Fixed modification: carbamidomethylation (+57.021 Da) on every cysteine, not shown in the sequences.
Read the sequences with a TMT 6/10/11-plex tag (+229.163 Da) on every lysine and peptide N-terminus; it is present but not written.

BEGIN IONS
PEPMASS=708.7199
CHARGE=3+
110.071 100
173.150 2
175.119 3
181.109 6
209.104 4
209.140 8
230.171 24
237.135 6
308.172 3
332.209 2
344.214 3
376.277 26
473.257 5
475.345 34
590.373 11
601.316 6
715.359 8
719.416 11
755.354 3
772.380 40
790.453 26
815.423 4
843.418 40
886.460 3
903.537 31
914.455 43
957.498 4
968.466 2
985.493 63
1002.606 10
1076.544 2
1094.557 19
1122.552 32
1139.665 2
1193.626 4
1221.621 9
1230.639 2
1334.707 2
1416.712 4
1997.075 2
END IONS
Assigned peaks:
y1 +K	376.277
y2 +V	475.345
y3 +D	590.373
y4 +E	719.416
y5 +A	790.453
y6 +I	903.537
y7 +V	1002.606
y8 +H	1139.665
b1 +N	344.214
b2 +E	473.257
b3 +Q	601.316
b4 +N	715.359
b5 +G	772.380
b6 +A	843.418
b7 +A	914.455
b8 +A	985.493
b9 +H	1122.552
b10 +V	1221.621
b11 +I	1334.707
b5-NH3	755.354
b8-NH3	968.466
a6	815.423
a7	886.460
a8	957.498
a9	1094.557
a10	1193.626
int. AH-CO	181.109
int. AH	209.104
int. HV-CO	209.140
int. HV	237.135
int. AHV	308.172
immonium H	110.071
tag ion	230.171
Leading candidate: NEQNGAAAHVIAEDVK
Assignment confidence: 0.99
Other candidates: none
PTMs: only the fixed ones | Intensity explained: 97% | Organism: Homo sapiens

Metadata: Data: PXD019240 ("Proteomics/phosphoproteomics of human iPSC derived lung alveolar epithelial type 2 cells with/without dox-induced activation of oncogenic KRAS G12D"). Organism(s): Homo sapiens. Conditions of this sample: strain: iPSC line with NKX2-1 GFP and SFTPC tdTomato reporters; material: iPSC-derived alveolar epithelial type 2 cells; genotype: doxycycline-inducible KRAS G12D in AAVS1; extract: whole proteome; tmt mix: doxycycline vs vehicle. Digestion of the proteins employed trypsin. Acquired on Q Exactive HF-X. These are deconvoluted peaks, so an ion of higher charge, the precursor included, can appear at its 1+ m/z.